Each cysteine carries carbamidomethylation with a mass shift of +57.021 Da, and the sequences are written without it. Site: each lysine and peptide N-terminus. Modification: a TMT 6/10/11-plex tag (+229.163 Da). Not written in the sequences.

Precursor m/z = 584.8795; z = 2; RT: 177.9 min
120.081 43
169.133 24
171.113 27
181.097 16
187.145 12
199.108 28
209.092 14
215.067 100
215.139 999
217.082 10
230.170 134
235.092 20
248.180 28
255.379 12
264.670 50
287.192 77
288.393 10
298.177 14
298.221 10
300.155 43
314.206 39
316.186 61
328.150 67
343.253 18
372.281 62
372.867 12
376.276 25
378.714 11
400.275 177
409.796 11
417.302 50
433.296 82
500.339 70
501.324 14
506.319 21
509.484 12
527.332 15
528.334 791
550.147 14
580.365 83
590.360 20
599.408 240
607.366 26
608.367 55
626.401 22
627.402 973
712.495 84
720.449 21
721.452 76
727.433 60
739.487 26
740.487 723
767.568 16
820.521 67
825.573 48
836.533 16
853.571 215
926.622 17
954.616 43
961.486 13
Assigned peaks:
215.139 y2
316.186 y3
287.192 b1
400.275 b2
528.334 b3
627.402 b4
740.487 b5
853.571 b6
954.616 b7
298.177 y3-H2O
372.281 a2
500.339 a3
599.408 a4
712.495 a5
825.573 a6
926.622 a7
171.113 int(TP-CO)
181.097 int(TP-H2O)
199.108 int(TP)
230.170 whole tag
Sequence: GLQVLLTPV (0.99)
Modifications: only the fixed ones | Molecular formula: C52[13C]4H98N11[15N]O14 | Mass error: +1.2 ppm | Cleavages seen: 7 of 8 | Neutral mass: 1167.744 Da | Residues the ladder does not order: P8-V9

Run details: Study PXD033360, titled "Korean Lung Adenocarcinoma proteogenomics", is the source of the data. Source organism: Homo sapiens. The sample: material: lung tissue; clinical group: never-smoker lung adenocarcinoma without EGFR or ALK alteration; extract: tryptic peptides, high-pH reversed-phase fraction, global proteome; fraction: 23. Digestion enzyme: trypsin. Fragmentation was carried out by HCD, with Q Exactive as the instrument.